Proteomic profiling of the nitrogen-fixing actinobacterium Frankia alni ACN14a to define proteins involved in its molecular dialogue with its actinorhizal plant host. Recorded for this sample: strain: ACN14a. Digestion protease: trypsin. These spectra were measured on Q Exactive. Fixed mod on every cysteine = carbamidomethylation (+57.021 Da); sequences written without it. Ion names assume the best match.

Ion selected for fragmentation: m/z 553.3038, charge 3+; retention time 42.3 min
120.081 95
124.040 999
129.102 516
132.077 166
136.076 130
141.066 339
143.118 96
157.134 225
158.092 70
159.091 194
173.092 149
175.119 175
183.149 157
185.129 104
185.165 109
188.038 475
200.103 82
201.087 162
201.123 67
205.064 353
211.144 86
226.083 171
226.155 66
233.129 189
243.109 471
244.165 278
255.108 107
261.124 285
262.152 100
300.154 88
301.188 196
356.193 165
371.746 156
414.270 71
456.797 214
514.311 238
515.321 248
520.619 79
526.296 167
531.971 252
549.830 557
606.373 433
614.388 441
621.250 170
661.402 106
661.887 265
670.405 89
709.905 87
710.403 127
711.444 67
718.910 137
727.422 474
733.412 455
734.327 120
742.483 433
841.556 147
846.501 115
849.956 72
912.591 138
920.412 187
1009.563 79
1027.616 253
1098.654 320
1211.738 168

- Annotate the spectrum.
  549.83,y11++
129.10,y1-H2O+
727.42,y14++
243.11,internal NQ
614.39,y6+
742.48,y7+
606.37,y12++
205.06,b2+
141.07,b2-CH4SO+
1098.65,y11+
244.17,y2+
661.89,y13-NH3++
1027.62,y10+
531.97,precursor-CH4SO+++
515.32,y5+
514.31,y10++
157.13,internal LA-CO
456.80,y9++
301.19,y3+
1211.74,y12+
356.19,internal NQL
371.75,y7++
841.56,y8+
912.59,y9+
718.91,y14-NH3++
255.11,b3-CH4SO+
661.40,y13-H2O++
185.13,internal LA
670.41,y13++
300.15,internal LAD
414.27,y4+
201.12,internal VT
226.16,y2-H2O+

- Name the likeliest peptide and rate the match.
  {"GM(ox)NQLADAVKVTLGPK": 0.99}

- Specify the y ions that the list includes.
  y2, y3, y4, y5, y6, y7, y8, y9, y10, y11, y12, y13 and y14.

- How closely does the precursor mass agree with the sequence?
  Theoretical m/z 553.3029; mass error +1.6 ppm.

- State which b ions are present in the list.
  b2.

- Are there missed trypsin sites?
  n = 1; after K10.